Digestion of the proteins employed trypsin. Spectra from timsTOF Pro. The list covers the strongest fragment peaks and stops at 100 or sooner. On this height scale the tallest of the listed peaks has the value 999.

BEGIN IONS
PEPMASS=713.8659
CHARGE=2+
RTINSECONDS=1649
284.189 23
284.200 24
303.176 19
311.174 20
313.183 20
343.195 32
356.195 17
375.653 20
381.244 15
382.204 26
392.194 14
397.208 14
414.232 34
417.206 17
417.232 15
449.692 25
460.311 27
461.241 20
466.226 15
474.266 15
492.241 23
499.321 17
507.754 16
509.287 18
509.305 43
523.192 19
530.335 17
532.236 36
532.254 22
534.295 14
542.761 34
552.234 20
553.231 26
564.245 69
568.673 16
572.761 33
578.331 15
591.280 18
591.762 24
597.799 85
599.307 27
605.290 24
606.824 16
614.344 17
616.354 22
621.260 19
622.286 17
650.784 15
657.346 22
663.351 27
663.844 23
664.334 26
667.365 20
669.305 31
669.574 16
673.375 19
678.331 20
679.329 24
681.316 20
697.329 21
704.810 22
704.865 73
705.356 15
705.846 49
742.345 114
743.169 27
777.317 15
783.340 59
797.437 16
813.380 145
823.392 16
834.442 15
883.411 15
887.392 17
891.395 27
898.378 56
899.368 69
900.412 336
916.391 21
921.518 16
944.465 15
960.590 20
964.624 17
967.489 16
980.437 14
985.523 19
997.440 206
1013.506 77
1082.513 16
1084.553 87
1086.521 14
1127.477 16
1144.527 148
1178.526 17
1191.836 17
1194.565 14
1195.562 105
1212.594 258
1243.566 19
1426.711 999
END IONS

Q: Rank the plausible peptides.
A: TLQAISAHVDESR, 0.99

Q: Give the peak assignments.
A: 343.195 = b3+, 397.208 = b4-NH3+, 414.232 = b4+, 509.305 = b5-H2O+, 597.799 = y11-H2O++, 605.290 = y5+, 614.344 = b6+, 663.351 = y12++, 667.365 = b7-H2O+, 704.865 = prec-H2O++, 705.356 = prec-NH3++, 742.345 = y6+, 813.380 = y7+, 900.412 = y8+, 921.518 = b9+, 1013.506 = y9+, 1084.553 = y10+, 1194.565 = y11-H2O+, 1195.562 = y11-NH3+, 1212.594 = y11+